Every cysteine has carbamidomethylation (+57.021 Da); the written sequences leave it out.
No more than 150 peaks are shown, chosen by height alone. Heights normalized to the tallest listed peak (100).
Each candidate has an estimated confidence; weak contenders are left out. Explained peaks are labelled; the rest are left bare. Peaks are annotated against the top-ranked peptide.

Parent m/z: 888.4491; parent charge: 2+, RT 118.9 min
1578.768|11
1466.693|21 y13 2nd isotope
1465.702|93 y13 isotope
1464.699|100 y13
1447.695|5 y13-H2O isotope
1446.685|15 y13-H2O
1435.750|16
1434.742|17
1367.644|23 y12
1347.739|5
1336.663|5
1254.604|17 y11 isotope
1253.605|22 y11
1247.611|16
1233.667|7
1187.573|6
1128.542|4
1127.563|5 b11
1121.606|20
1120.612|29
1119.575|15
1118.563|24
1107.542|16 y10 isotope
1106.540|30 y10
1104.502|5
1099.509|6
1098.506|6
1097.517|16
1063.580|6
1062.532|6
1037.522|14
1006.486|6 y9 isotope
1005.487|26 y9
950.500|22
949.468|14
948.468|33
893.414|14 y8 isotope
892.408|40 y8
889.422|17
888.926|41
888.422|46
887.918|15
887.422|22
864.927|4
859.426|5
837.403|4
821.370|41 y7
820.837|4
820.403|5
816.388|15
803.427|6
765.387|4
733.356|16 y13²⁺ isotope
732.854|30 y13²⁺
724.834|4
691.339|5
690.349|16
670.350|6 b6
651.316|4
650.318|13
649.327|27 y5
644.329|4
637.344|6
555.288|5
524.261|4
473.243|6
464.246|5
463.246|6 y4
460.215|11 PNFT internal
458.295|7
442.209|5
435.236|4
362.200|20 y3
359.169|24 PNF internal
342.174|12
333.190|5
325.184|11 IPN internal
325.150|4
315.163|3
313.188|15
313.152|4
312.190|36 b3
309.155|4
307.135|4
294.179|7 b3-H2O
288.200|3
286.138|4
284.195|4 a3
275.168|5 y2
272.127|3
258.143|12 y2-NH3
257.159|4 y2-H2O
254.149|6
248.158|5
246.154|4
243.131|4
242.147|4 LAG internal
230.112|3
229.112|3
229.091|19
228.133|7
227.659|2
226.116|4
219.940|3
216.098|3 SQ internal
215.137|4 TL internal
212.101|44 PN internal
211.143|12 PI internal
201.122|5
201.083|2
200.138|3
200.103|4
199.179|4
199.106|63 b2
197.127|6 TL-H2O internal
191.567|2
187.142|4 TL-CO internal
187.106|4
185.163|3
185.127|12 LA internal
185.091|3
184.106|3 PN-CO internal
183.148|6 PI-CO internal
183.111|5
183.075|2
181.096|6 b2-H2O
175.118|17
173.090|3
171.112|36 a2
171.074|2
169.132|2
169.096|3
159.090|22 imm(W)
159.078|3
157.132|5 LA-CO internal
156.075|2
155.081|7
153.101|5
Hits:
- TPIPNFTLAGDWTSQK (0.99)
Modifications: none | Elemental formula: C81H122N20O25 | Error: -3.0 ppm | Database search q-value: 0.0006 | Observed mass: 1774.884 Da | Order not fixed by the main ion series: T1-P2, G10-D11, Q15-K16

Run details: Digestion protease: trypsin. Spectra from Q Exactive, fragmentation method HCD.